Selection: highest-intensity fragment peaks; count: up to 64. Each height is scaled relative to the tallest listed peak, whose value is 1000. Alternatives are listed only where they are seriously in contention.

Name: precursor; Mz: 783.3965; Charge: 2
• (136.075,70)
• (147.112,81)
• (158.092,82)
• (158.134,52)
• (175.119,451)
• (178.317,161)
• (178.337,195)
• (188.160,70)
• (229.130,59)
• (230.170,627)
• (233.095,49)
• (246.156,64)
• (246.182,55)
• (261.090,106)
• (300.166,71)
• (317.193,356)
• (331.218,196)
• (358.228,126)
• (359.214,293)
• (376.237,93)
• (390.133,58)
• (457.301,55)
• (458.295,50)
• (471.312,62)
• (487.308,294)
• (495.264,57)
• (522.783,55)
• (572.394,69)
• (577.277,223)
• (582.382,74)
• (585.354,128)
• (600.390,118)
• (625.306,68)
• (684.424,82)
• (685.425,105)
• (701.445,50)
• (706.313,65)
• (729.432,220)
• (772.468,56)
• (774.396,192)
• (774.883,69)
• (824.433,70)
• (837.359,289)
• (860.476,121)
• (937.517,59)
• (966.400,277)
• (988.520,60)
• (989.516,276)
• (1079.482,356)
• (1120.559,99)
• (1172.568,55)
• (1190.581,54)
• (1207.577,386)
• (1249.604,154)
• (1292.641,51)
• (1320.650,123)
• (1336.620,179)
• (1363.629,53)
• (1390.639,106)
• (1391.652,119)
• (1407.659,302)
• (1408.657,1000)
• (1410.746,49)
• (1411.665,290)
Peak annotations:
158.092  y1-NH3
175.119  y1
229.130  y2-NH3
230.170  tag ion
233.095  internal EM-CO
246.156  y2
261.090  internal EM
300.166  y3-NH3
317.193  y3
390.133  internal EME
487.308  b2
495.264  b6^2+
572.394  a3
577.277  y5
582.382  b3-H2O
600.390  b3
625.306  b8^2+
706.313  y6
729.432  b4
774.396  precursor-H2O^2+
774.883  precursor-NH3^2+
837.359  y7
860.476  b5
966.400  y8
989.516  b6
1079.482  y9
1120.559  b7
1249.604  b8
1292.641  a9
1320.650  b9
Best match: EK(tmt)LEMEMEAAR
Confidence: very strong
Calculated monoisotopic mass: 1564.7792 Da | Matched intensity: 52% | Bonds covered: 9 of 10 | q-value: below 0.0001 | Order not shown by the fragments: E1-K2

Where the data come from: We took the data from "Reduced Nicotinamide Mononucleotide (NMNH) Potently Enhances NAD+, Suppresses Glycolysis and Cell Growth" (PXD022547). The biological source of the sample is Homo sapiens. Recorded for this sample: material: cultured cells. Peptides were generated by digestion with trypsin. Run on Orbitrap Fusion Lumos, fragmented with HCD.